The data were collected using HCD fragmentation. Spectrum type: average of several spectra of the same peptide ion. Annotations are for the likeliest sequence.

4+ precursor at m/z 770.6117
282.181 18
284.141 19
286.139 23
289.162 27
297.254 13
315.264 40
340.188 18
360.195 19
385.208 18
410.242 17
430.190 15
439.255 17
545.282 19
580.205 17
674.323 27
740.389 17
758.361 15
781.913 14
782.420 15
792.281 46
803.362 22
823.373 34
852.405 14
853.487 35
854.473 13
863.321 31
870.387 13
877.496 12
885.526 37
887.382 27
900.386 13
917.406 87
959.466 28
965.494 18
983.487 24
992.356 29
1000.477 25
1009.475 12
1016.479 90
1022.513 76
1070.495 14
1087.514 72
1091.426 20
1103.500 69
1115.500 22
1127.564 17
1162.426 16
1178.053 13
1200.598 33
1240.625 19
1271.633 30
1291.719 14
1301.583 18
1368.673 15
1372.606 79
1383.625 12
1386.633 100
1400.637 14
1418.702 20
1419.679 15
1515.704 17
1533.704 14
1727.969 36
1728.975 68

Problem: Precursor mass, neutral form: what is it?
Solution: 3078.418 Da, the result of (m/z minus 1.00728) times 4.

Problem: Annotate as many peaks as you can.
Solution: 289.162 -> y3; 360.195 -> y4; 545.282 -> y6; 674.323 -> y7; 803.362 -> y8; 917.406 -> y9; 1016.479 -> y10; 1087.514 -> y11; 1200.598 -> y12; 1271.633 -> y13; 1418.702 -> y14; 430.190 -> b4; 887.382 -> b8; 1000.477 -> b9; 1115.500 -> b10; 1301.583 -> b11; 1400.637 -> b12; 900.386 -> y9-17; 1070.495 -> y11-17; 1383.625 -> b12-17

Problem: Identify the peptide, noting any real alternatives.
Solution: LSNDPM[Oxidation]NVIDWVNM[Oxidation]FALAVNEENAAGGR
Match confidence: high, 95%
Other contenders: nothing close

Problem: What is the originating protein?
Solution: L-serine dehydratase 1 (sdaA, P16095), residues 253 to 280.

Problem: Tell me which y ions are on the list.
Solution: y3, y4, y6, y7, y8, y9, y10, y11, y12, y13 and y14.